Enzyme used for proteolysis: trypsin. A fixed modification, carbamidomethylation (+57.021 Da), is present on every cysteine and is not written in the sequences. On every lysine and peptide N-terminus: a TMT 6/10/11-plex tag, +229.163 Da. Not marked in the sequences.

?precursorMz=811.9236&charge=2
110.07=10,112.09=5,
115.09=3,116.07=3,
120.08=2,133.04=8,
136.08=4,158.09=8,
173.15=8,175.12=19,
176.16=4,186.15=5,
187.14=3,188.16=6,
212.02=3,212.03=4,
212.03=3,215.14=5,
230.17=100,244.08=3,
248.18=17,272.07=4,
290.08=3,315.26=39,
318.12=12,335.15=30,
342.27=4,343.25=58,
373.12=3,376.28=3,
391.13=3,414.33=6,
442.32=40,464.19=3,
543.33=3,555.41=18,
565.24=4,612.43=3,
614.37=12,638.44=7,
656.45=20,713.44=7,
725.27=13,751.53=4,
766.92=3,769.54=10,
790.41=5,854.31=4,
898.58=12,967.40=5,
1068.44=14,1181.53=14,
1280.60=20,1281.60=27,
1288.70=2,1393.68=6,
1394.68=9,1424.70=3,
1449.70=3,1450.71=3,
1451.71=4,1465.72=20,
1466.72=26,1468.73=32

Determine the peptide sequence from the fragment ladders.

The precursor ion at m/z 811.9236 carries charge 2+, so its neutral mass is 1621.833 Da.

Take water plus a proton (19.018) as the start and read the y series from the C-terminus:
y1 175.12: +156.10 = R
y2 335.15: +160.03 = C(+57.02)
y3 464.19: +129.04 = E
y4 565.24: +101.05 = T
y5 725.27: +160.03 = C(+57.02)
y6 854.31: +129.04 = E
y7 967.40: +113.09 = L/I
y8 1068.44: +101.04 = T
y9 1181.53: +113.09 = L/I
y10 1280.60: +99.07 = V
Between the last y ion and the whole peptide (MH+): 342.24 = L/I with the terminal +229.16

Reading from the N-terminal end, the b series starts at a proton (1.007):
b1 343.25: +342.24 = L/I with the terminal +229.16
b2 442.32: +99.07 = V
b3 555.41: +113.09 = L/I
b4 656.45: +101.04 = T
b5 769.54: +113.09 = L/I
b6 898.58: +129.04 = E
b? 1288.70: +390.12 = a gap (residues unknown)
Last b ion to MH+ minus water: 316.13 = a gap, perhaps C(+57.02) + R

With a calculated mass of 1621.837 Da, IVITLECTECR is the matched peptide. Telling L from I takes more than these masses.

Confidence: 99%
Labelled peaks: 112.09: immonium R-NH3, 133.04: immonium C(cam), 158.09: y1-NH3, 175.12: y1, 187.14: internal IT-CO, 215.14: internal IT, 230.17: cleaved tag, 272.07: internal EC-H2O, 290.08: internal EC, 315.26: a1, 318.12: y2-NH3, 335.15: y2, 343.25: b1, 373.12: internal ECT-H2O, 391.13: internal ECT, 414.33: a2, 442.32: b2, 464.19: y3, 555.41: b3, 565.24: y4, 638.44: b4-H2O, 656.45: b4, 725.27: y5, 751.53: b5-H2O, 769.54: b5, 854.31: y6, 898.58: b6, 967.40: y7, 1068.44: y8, 1181.53: y9, 1280.60: y10, 1281.60: y10 isotope, 1288.70: b9